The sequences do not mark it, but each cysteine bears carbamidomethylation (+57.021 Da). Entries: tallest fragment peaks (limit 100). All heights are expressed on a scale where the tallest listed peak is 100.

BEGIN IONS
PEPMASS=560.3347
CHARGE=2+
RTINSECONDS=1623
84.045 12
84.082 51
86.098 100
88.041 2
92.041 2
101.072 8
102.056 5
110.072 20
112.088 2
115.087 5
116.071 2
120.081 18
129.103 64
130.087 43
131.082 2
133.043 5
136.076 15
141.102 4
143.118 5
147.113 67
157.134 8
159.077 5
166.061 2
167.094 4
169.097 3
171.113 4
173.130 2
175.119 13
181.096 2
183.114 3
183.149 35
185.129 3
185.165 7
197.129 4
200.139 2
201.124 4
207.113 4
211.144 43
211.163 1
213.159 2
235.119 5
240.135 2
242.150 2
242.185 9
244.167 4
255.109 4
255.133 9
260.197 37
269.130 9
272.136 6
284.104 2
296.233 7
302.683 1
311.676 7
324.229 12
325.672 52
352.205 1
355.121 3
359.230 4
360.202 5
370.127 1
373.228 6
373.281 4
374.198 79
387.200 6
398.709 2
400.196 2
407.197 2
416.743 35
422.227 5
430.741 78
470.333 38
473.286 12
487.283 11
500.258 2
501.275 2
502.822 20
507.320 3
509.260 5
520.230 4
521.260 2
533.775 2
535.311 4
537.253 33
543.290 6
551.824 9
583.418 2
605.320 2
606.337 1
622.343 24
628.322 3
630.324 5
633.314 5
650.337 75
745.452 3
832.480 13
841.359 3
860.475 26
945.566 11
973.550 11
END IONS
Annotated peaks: y1 = 147.113, y2 = 260.197, y3 = 373.281, y4 = 470.333, y5 = 583.418, y8++ = 502.822, b2 = 272.136, b3 = 400.196, b4 = 537.253, b4++ = 269.130, b5 = 650.337, b5++ = 325.672, b6++ = 374.198, b7 = 860.475, b7++ = 430.741, b8 = 973.550, b8++ = 487.283, y1-H2O = 129.103, y1-NH3 = 130.087, y2-H2O = 242.185, b2-NH3 = 255.109, b4-NH3 = 520.230, b5-NH3 = 633.314, b7-NH3++ = 422.227, a1 = 88.041, a4 = 509.260, a5 = 622.343, a7 = 832.480, a8 = 945.566, precursor-NH3++ = 551.824, internal LP-CO = 183.149, internal LP = 211.144, internal LPL = 324.229, internal RQHL = 535.311, Q-NH3 immonium = 84.045, K-NH3 immonium = 84.082, L/I immonium = 86.098, Q immonium = 101.072, H immonium = 110.072, R-NH3 immonium = 112.088
Best match: DRQHLPLIK 99%
PTMs: none
Calculated monoisotopic mass: 1118.6560 Da
Precursor mass error: -1.1 ppm
Matched intensity: 79%
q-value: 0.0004
Protein: Fibrinogen alpha chain (FGA, P02671)
Protein positions: 217-225
Organism: Homo sapiens
Order not shown by the fragments: none

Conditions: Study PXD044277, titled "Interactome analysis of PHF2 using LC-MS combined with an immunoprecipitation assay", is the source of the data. Sample: Homo sapiens. The sample: strain: HepG2; material: cells; genotype: overexpression of Flag/SBP-tagged PHF2; extract: anti-Flag affinity pull-down; treatment: bait: Flag/SBP-PHF2. Digestion enzyme: trypsin. Precursors were fragmented using HCD; instrument: Q Exactive.